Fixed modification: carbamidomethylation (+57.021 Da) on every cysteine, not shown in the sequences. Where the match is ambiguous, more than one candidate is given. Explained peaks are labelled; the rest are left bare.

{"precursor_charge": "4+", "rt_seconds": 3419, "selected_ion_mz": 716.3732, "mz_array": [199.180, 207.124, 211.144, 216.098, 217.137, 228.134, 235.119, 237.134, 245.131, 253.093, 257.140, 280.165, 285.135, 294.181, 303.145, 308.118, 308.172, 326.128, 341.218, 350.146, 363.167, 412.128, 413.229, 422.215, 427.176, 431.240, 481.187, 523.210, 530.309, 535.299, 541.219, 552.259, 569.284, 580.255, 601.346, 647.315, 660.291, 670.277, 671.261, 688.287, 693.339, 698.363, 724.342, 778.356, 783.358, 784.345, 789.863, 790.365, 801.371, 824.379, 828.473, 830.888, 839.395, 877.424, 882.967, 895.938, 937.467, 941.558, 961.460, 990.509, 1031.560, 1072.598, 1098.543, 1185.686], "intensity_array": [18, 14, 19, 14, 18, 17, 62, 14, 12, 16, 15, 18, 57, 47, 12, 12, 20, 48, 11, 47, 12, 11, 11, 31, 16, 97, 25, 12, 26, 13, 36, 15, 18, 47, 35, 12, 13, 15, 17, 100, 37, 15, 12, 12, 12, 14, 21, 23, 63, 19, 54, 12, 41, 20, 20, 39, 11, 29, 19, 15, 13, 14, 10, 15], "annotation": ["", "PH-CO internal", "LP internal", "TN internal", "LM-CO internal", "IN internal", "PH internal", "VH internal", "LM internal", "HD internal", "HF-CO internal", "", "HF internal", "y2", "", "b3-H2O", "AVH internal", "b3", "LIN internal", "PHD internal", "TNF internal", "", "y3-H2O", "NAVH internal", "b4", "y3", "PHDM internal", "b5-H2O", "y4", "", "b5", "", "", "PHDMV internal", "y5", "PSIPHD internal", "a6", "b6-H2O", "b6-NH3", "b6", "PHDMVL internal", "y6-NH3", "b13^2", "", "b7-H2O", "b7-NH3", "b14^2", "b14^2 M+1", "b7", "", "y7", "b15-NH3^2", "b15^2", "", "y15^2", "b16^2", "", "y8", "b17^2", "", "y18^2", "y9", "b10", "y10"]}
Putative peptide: GHMTNFLPSIPHDMVLMLINAVHFK (98%)
Modifications: none
Monoisotopic mass: 2861.4543 Da
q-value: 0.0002
Measured neutral mass: 2861.464 Da
Order not shown by the fragments: G1-M3, P8-I10, P11-D13, I19-N20, F24-K25

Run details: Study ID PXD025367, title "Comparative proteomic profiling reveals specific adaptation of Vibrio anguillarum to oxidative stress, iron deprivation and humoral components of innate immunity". The study examines how the fish pathogen Vibrio anguillarum adapts its proteome to conditions mimicking vibriosis: growth phase, oxidative stress, iron limitation and exposure to salmon serum (complement). Cell pellets and secretomes were profiled by label-free proteomics. Recorded for this sample: organism: Vibrio anguillarum. Cleavage enzyme: trypsin. These are HCD spectra acquired on Q Exactive.